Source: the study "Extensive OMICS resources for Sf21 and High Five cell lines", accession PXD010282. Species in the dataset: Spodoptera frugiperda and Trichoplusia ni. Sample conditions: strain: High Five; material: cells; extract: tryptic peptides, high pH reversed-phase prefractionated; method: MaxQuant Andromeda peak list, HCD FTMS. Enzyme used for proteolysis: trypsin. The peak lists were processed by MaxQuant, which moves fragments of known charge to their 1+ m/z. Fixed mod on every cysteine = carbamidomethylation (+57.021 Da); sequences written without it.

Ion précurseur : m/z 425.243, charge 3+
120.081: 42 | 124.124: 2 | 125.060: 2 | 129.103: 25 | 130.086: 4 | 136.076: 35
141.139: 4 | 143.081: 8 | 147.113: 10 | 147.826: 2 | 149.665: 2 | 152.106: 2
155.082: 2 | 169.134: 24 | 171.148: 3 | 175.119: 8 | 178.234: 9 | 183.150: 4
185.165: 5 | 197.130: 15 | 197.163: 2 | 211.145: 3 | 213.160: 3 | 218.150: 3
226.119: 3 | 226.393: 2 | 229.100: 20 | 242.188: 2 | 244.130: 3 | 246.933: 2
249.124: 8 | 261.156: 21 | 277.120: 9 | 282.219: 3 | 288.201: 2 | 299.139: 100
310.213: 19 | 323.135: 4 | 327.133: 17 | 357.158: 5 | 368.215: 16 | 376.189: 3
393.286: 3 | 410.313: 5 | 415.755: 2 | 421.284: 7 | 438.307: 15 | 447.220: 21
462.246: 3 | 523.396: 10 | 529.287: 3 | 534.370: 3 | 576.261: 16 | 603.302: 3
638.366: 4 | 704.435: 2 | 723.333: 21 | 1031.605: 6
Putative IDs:
1. KIPVIFEADNK, 75%
2. KIPVLFEADNK, 25%
These differ only by I and L, which have the same mass.
Neutral mass: 1272.707 Da
Annotated peaks, assuming the first:
120.081: 42 (Imm-F) | 124.124: 2 (unassigned) | 125.060: 2 (unassigned) | 129.103: 25 (y1-H2O) | 130.086: 4 (y1-NH3) | 136.076: 35 (unassigned)
141.139: 4 (unassigned) | 143.081: 8 (unassigned) | 147.113: 10 (y1) | 147.826: 2 (unassigned) | 149.665: 2 (unassigned) | 152.106: 2 (unassigned)
155.082: 2 (unassigned) | 169.134: 24 (unassigned) | 171.148: 3 (unassigned) | 175.119: 8 (unassigned) | 178.234: 9 (unassigned) | 183.150: 4 (unassigned)
185.165: 5 (unassigned) | 197.130: 15 (unassigned) | 197.163: 2 (unassigned) | 211.145: 3 (b4-NH3++) | 213.160: 3 (unassigned) | 218.150: 3 (unassigned)
226.119: 3 (unassigned) | 226.393: 2 (unassigned) | 229.100: 20 (unassigned) | 242.188: 2 (b2) | 244.130: 3 (y2-NH3) | 246.933: 2 (unassigned)
249.124: 8 (unassigned) | 261.156: 21 (y2) | 277.120: 9 (unassigned) | 282.219: 3 (unassigned) | 288.201: 2 (unassigned) | 299.139: 100 (unassigned)
310.213: 19 (internal IPV) | 323.135: 4 (unassigned) | 327.133: 17 (unassigned) | 357.158: 5 (unassigned) | 368.215: 16 (unassigned) | 376.189: 3 (y3)
393.286: 3 (unassigned) | 410.313: 5 (a4) | 415.755: 2 (unassigned) | 421.284: 7 (b4-NH3) | 438.307: 15 (b4) | 447.220: 21 (y4)
462.246: 3 (unassigned) | 523.396: 10 (unassigned) | 529.287: 3 (unassigned) | 534.370: 3 (b5-NH3) | 576.261: 16 (y5) | 603.302: 3 (unassigned)
638.366: 4 (unassigned) | 704.435: 2 (unassigned) | 723.333: 21 (y6) | 1031.605: 6 (unassigned)